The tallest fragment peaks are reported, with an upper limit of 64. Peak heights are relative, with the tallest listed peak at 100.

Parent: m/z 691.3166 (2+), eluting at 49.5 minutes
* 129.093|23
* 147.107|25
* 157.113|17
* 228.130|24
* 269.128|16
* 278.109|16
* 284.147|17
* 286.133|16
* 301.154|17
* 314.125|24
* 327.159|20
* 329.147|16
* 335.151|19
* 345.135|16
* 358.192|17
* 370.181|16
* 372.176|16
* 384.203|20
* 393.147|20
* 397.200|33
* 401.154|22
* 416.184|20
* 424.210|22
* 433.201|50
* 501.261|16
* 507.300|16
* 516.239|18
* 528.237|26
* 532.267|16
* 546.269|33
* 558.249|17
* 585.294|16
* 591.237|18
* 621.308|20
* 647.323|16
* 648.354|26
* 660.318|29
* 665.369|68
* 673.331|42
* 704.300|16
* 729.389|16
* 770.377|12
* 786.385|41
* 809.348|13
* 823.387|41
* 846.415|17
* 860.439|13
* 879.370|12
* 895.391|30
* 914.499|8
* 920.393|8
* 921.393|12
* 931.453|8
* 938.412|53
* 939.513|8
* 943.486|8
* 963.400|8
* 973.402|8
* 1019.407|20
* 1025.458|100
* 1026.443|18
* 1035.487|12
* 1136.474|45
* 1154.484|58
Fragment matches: 433.201: y4 | 660.318: y6 +NL | 823.387: y7 +Y | 938.412: y8 +D | 1154.484: y10 +ES | 228.130: b3 +AGV | 921.393: y8-17 | 1136.474: y10-18
Best match: AGVESDYNLDNGK
Confidence: confident, 99%
Alternatives: none in contention
Modifications: none
Chemical formula: C57H88N16O24
Precursor error: +2.1 ppm
Explained intensity: 21%
Bond coverage: 5 of 12
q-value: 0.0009
Observed mass: 1380.619 Da

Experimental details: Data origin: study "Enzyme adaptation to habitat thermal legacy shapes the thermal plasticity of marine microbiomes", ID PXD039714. Conditions of this sample: organism: marine sediment microbial community; material: marine sediment proteome. The peptides come from proteins digested with trypsin. The instrument in this experiment was TripleTOF 5600.